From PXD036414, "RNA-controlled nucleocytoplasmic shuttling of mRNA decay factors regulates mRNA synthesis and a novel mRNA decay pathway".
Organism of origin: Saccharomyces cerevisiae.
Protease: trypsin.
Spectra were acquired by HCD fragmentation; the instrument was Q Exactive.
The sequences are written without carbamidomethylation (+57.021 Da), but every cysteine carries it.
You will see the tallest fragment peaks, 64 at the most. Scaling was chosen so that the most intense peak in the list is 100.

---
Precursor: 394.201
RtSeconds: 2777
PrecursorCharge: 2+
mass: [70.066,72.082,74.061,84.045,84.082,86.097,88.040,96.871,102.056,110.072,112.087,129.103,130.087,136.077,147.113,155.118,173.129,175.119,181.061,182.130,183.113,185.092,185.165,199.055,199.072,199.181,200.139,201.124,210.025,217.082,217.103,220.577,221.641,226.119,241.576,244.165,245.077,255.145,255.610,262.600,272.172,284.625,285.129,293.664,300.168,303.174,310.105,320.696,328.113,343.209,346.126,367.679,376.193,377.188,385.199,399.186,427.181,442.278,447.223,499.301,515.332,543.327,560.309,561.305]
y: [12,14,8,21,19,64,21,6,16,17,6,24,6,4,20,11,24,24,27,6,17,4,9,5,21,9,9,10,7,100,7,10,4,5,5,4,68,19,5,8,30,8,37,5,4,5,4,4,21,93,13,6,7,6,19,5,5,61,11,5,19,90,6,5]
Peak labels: {"175.119": "y1", "272.172": "y2", "343.209": "y3", "442.278": "y4", "221.641": "y4²⁺", "543.327": "y5", "245.077": "b2", "346.126": "b3", "255.145": "y2-NH3", "328.113": "b3-H2O", "427.181": "b4-H2O", "88.040": "a1", "217.082": "a2", "385.199": "p-H2O²⁺", "173.129": "int. TV-CO", "183.113": "int. TV-H2O", "201.124": "int. TV", "70.066": "imm. P", "72.082": "imm. V", "74.061": "imm. T", "84.045": "imm. E-H2O", "102.056": "imm. E", "112.087": "imm. R-NH3"}
Likeliest peptide: DETVAPR, probability 0.99
Calculated mass: 786.3872 Da | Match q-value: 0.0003 | Species: Saccharomyces cerevisiae | Precursor neutral mass: 786.387 Da